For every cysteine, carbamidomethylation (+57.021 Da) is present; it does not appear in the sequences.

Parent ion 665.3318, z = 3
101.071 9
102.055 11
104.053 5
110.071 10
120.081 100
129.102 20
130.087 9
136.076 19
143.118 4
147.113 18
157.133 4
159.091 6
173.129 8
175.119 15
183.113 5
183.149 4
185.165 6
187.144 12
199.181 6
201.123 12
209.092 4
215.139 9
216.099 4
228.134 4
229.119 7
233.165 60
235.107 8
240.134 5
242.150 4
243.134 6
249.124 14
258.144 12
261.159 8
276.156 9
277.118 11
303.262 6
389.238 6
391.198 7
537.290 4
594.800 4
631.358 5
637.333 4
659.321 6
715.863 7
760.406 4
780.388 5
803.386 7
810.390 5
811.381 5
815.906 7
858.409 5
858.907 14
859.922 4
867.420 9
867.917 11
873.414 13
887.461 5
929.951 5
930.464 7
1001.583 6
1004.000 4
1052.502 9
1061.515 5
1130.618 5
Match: FIQDDNMEKLEEIIEK
Confidence: 0.99
Modified residues: none
Matched intensity: 58%
Bonds covered: 8 of 15
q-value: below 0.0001
Source protein: Cytochrome P450 4X1 (CYP4X1, Q8N118)
Position in protein: 60-75
Measured neutral mass: 1992.974 Da
Residues the ladder does not order: F1-I2, Q3-M7, K9-L10, E12-I13
Ions assigned: Imm-Q at 101.07 | Imm-E at 102.06 | Imm-M at 104.05 | Imm-F at 120.08 | y1-H2O at 129.10 | y1-NH3 at 130.09 | y1 at 147.11 | int(LE-CO) at 215.14 | a2 at 233.17 | int(IQ) at 242.15 | int(LE) at 243.13 | y2-H2O at 258.14 | b2 at 261.16 | y2 at 276.16 | y3 at 389.24 | y5 at 631.36 | precursor-H2O+++ at 659.32 | y6 at 760.41 | b13++ at 803.39 | y14-H2O++ at 858.41 | y14-NH3++ at 858.91 | b14++ at 859.92 | y14++ at 867.42 | y14++ isotope at 867.92 | y8 at 1001.58 | y9 at 1130.62

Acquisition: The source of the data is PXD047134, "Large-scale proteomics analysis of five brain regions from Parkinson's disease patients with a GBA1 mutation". The analysed material came from Homo sapiens. Conditions of this sample: material: brain tissue; clinical group: idiopathic Parkinson's disease. Protease for the digest: trypsin. Spectra were acquired by HCD fragmentation; the instrument was Q Exactive HF.